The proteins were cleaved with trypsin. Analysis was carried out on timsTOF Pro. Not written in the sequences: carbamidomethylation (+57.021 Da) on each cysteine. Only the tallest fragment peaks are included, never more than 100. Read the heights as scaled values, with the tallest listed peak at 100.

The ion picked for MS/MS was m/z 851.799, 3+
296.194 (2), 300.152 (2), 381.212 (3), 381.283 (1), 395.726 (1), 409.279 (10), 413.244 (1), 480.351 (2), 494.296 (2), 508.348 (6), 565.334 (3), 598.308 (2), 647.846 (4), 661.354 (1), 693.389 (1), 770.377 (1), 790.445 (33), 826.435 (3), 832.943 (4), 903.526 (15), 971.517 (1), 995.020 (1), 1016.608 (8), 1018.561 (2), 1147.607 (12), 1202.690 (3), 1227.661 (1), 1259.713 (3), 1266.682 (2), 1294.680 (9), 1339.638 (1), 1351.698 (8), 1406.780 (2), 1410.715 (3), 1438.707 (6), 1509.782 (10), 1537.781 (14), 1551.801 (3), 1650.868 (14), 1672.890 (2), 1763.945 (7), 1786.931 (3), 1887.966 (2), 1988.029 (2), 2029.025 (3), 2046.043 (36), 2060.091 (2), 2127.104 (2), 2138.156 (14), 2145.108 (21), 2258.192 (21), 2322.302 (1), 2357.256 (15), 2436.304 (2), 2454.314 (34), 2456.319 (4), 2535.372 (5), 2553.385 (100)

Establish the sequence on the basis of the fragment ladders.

Charge 3+ and m/z 851.799 put the neutral mass of the precursor at 2552.375 Da.

Take water plus a proton (19.018) as the start and read the y series from the C-terminus:
y(n) 381.212: +362.194 = a gap, left open
y(n) 494.296: +113.084 = L/I
y(n) 565.334: +71.038 = A
y(n) 693.389: +128.055 = Q
y(n) 790.445: +97.056 = P
y(n) 903.526: +113.081 = L/I
y(n) 1016.608: +113.082 = L/I
y(n) 1202.690: +186.082 = W
y(n) 1259.713: +57.023 = G
y(n) 1406.780: +147.067 = F
y(n) 1672.890: +266.110 = tentatively E + H, order unknown
y(n) 1786.931: +114.041 = N
y(n) 1887.966: +101.035 = T
y(n) 2046.043: +158.077 = tentatively A + S, or G + T, order unknown
y(n) 2145.108: +99.065 = V
y(n) 2258.192: +113.084 = L/I
y(n) 2357.256: +99.064 = V
y(n) 2454.314: +97.058 = P
MH+ minus the last y ion: 99.07 = V

b ions, from the N-terminus, starting at a proton (1.007):
b(n) 296.194: +295.187 = a gap, left open
b(n) 409.279: +113.085 = L/I
b(n) 508.348: +99.069 = V
b(n) 1018.561: +510.213 = a gap, left open
b(n) 1147.607: +129.046 = E
b(n) 1294.680: +147.073 = F
b(n) 1351.698: +57.018 = G
b(n) 1537.781: +186.083 = W
b(n) 1650.868: +113.087 = L/I
b(n) 1763.945: +113.077 = L/I
b(n) 2060.091: +296.146 = a gap, left open

Given the precursor mass, the b ion at 1018.561 and the y ion at 1672.890 break bonds that are 137.06 apart: H

Reading, N- to C-terminus: VPVLV[gap 158.077]TNHEFGWLLPQAL[gap 362.194] (unresolved stretches are given as masses). Read L as L or I.

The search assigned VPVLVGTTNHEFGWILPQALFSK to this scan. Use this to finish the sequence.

GT accounts for the 158.077 gap (calc. 158.069).
FSK accounts for the 362.194 gap (calc. 362.195).
Whole peptide: calculated 2552.379 Da, measured 2552.375.

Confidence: secure
Peak assignments: b3 296.194 | y3 381.212 | a4 381.283 | y7++ 395.726 | b4 409.279 | a5 480.351 | y4 494.296 | b5 508.348 | y5 565.334 | b12++ 647.846 | y6 693.389 | y7 790.445 | y8 903.526 | y9 1016.608 | b10 1018.561 | b11 1147.607 | y10 1202.690 | y22++ 1227.661 | y11 1259.713 | a12 1266.682 | b12 1294.680 | b13 1351.698 | y12 1406.780 | a14 1509.782 | b14 1537.781 | b15 1650.868 | y14 1672.890 | b16 1763.945 | y15 1786.931 | y16 1887.966 | y18-NH3 2029.025 | y18 2046.043 | b19 2060.091 | y19-H2O 2127.104 | y19 2145.108 | y20 2258.192 | y21 2357.256 | y22-H2O 2436.304 | y22 2454.314 | parent 2553.385